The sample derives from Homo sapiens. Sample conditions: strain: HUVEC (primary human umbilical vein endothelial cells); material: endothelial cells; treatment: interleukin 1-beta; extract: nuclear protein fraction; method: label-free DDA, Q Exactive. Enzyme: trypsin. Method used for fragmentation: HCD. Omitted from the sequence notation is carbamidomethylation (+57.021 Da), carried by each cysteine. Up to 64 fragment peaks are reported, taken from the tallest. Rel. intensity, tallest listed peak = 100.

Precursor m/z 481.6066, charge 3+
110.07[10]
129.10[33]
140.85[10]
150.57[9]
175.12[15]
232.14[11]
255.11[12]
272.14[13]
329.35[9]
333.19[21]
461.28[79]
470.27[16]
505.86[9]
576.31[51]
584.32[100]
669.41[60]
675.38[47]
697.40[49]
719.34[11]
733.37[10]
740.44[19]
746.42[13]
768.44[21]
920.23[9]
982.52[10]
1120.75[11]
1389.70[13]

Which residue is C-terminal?
Arginine (R)

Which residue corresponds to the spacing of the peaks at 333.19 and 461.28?
The separation is 128.09, consistent with lysine (K) at residue mass 128.09.

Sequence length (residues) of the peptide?
Peptide length = 13 residues.

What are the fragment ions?
- y1, 175.12
- y2, 232.14
- y3, 333.19
- y4, 461.28
- y5, 576.31
- y6, 675.38
- y7, 746.42
- b2, 272.14
- b4, 470.27
- b5, 584.32
- b6, 697.40
- b7, 768.44
- b2-NH3, 255.11
- a6, 669.41
- a7, 740.44

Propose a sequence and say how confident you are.
DRVVNLAVDKTGR
Probability: 0.99

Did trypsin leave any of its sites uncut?
2 (after R2 and K10).

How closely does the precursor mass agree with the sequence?
Error -1.5 ppm vs. calculated m/z 481.6073.

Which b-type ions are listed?
b2, b4, b5, b6 and b7.